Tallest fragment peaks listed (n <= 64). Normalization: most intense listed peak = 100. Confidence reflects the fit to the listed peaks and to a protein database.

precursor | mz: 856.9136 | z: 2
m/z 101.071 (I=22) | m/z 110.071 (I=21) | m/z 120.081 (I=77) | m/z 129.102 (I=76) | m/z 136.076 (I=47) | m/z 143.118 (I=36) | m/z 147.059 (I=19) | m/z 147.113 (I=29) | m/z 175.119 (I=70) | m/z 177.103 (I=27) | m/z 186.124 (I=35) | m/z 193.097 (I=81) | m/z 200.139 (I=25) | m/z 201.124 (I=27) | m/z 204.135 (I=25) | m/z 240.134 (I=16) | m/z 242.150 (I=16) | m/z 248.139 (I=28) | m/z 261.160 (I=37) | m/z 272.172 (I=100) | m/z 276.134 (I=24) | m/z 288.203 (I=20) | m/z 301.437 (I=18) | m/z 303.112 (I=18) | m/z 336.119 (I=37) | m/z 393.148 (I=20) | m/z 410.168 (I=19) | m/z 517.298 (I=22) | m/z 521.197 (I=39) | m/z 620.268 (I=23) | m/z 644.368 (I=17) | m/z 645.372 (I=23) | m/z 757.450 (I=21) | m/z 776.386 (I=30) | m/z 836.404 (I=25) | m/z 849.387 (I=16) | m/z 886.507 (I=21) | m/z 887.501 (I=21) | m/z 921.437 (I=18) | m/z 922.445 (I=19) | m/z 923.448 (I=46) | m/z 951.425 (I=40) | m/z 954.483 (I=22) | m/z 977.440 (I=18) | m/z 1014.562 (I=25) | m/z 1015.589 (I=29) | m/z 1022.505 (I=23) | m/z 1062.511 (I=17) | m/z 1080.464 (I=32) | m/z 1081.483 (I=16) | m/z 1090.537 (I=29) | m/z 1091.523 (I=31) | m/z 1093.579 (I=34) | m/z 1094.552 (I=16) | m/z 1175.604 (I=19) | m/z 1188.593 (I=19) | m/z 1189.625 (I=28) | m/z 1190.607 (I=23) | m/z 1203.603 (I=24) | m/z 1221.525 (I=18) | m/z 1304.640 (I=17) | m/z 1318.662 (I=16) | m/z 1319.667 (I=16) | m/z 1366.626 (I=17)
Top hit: [Carbamidomethyl]-YDGQVAVFGSDLQEK
Confidence: moderate, 70%
Could also be: YD[Carbamidomethyl]GQVAVFGSDLQEK, very weak, 5%; none of these, very weak, 25%
Positional isomers that this scan does not fully resolve.
Observed mass: 1711.813 Da
Fragment ions under the best match: 193.10: a1; 120.08: immonium F; 129.10: y1-H2O; 136.08: immonium Y; 923.45: y8; 521.20: b4; 336.12: b2; 776.39: y7; 147.11: y1; 620.27: b5; 1022.51: y9; 101.07: immonium Q; 517.30: y4; 393.15: b3; 1175.60: y11-NH3; 977.44: b9-NH3; 1081.48: b10

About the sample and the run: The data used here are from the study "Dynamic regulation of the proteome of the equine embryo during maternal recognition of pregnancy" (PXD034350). The sample derives from Equus caballus. Conditions of this sample: material: embryo (conceptus). The proteins underwent trypsin digestion. The peptide ions were fragmented by HCD; the mass spectrometer was Q Exactive HF.